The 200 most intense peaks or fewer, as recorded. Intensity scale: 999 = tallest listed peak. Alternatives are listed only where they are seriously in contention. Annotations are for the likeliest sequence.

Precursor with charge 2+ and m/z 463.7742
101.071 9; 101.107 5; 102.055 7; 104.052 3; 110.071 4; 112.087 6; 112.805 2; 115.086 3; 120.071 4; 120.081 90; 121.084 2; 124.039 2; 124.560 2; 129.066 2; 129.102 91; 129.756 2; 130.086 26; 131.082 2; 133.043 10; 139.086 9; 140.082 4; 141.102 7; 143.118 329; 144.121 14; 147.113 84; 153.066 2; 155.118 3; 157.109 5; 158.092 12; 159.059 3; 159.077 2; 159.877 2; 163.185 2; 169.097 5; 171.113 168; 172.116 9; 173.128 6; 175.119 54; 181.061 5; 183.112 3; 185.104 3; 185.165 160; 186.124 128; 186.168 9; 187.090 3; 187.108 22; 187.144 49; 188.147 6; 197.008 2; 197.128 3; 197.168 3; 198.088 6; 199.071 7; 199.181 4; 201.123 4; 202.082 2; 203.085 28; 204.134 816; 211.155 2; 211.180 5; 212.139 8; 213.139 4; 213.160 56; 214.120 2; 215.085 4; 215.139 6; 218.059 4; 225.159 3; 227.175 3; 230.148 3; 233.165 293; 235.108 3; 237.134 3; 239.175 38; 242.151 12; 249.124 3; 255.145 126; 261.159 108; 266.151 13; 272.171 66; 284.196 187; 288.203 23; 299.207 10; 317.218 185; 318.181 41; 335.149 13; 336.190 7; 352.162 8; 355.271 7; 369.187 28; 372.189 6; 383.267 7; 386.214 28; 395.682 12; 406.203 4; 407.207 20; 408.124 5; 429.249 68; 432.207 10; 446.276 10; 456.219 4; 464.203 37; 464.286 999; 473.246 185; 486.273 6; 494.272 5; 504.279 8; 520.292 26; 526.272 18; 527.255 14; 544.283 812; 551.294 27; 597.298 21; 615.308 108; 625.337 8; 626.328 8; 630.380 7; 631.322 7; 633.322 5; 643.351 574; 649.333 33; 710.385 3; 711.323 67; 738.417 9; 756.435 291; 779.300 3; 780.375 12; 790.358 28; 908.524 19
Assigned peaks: imm(R-NH3) (112.09) | int. AS-CO (131.08) | a2 (143.12) | a2 13C (144.12) | y1-H2O (157.11) | y1-NH3 (158.09) | int. AS (159.08) | b2 (171.11) | b2 13C (172.12) | y1 (175.12) | int. LV-CO (185.17) | int. LV-CO 13C (186.17) | int. IL-CO (199.18) | int. SN (202.08) | int. LV (213.16) | int. IL (227.18) | y2-NH3 (255.15) | y2 (272.17) | b3 (284.20) | a4 (355.27) | y3-NH3 (369.19) | int. VASN (372.19) | b4 (383.27) | y3 (386.21) | y4-NH3 (456.22) | y4 (473.25) | y5-H2O (526.27) | y5-NH3 (527.26) | y5 (544.28) | y6-H2O (625.34) | y6-NH3 (626.33) | y6 (643.35) | y7 (756.44)
Proposed peptide: GILVASNPR
ID confidence: 0.99
Molecular formula: C40H71N13O12 | Theoretical neutral mass: 925.5345 Da | Precursor error: -0.7 ppm | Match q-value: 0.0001

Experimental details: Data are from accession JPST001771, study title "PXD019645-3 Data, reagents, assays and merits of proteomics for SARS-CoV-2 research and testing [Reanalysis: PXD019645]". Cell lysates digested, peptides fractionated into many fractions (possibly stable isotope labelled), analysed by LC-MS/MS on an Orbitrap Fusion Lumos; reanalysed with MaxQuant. Recorded for this sample: material: cells. Proteolytic enzyme: trypsin. Mass spectrometer: Orbitrap Fusion Lumos.